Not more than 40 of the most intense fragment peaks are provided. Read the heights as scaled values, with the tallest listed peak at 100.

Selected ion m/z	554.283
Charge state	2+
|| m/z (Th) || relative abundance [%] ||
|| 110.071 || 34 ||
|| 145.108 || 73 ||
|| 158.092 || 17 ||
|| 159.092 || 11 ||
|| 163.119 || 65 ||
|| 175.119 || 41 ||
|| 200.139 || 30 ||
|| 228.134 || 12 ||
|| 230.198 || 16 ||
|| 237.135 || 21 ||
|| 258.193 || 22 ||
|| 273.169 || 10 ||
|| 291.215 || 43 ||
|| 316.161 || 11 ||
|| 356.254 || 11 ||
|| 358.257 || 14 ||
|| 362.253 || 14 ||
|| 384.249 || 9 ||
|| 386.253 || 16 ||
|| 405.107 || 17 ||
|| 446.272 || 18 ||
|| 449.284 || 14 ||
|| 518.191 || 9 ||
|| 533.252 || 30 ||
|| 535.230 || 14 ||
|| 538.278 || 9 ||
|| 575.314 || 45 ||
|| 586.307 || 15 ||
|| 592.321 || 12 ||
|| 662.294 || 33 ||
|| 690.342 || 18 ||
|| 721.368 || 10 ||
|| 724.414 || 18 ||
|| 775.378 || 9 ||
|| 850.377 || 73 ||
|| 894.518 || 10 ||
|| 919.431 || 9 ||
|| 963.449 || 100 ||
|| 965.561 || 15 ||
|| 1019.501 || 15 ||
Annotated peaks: 850.377 y(7) | 145.108 tag ion | 575.314 y(5) | 175.119 y(1) | 662.294 b(4) | 533.252 b(3) | 258.193 b(1) | 690.342 y(6) | 446.272 y(4) | 405.107 internal-C(+57.02)DE | 158.092 y(1)-NH3 | 230.198 a(1) | 316.161 y(3)-NH3 | 518.191 internal-C(+57.02)DEI | 775.378 b(5)
Interpretation: (+144.10)-IC(+57.02)DEITGR (0.99)
Molecular formula: C42[13C]3H78N13[15N]O16S | Intensity explained: 45% | Cleavages seen: 6 of 7 | Source protein: Glycerol-3-phosphate dehydrogenase 1-like protein (Gpd1l, Q3ULJ0) | Protein positions: 103-110 | Protein's organism: Mus musculus | Neutral mass: 1106.551 Da | Order taken from the database: T6-G7

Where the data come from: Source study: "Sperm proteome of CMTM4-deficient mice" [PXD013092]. Sample source (organism): Mus musculus. Sample details: material: sperm; itraq mix: Cmtm4 knockout and wild type. The digestion used trypsin. Run on Q Exactive.